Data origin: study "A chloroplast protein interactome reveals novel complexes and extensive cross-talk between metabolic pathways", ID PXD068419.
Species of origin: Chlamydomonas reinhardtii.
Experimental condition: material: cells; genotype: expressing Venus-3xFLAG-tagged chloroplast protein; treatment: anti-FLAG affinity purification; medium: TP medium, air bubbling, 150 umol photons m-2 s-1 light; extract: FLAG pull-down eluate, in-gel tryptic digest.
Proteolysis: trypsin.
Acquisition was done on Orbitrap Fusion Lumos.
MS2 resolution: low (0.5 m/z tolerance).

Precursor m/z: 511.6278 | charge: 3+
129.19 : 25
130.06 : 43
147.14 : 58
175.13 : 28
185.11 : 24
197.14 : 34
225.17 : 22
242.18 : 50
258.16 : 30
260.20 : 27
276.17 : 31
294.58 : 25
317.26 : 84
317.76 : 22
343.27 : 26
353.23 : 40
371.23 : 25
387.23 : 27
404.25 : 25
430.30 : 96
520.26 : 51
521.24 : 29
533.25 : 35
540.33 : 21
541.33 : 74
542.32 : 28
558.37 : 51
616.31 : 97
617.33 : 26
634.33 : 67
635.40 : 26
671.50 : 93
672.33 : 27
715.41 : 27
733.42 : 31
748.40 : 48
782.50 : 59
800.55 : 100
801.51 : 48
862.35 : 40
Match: KFQETVELQIGLK (prob. 99%)
Modifications: none
Formula: C70H117N17O21
Theoretical neutral mass: 1531.8610 Da
Mass error: +0.4 ppm
Bonds covered: 11 of 12
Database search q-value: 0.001
Measured neutral mass: 1531.862 Da
Order not shown by the fragments: K1-F2
Peak identities:
800.55	y7
616.31	b5-H2O
430.30	y4
671.50	y6
317.26	y3
634.33	b5
147.14	y1
558.37	y5
242.18	y2-H2O
801.51	y7 13C
862.35	b7
533.25	b4
733.42	b6
276.17	b2
260.20	y2
715.41	b6-H2O
387.23	b3-NH3
672.33	y6 13C
635.40	b5 13C
404.25	b3
129.19	y1-H2O
317.76	b5 2+
540.33	y5-H2O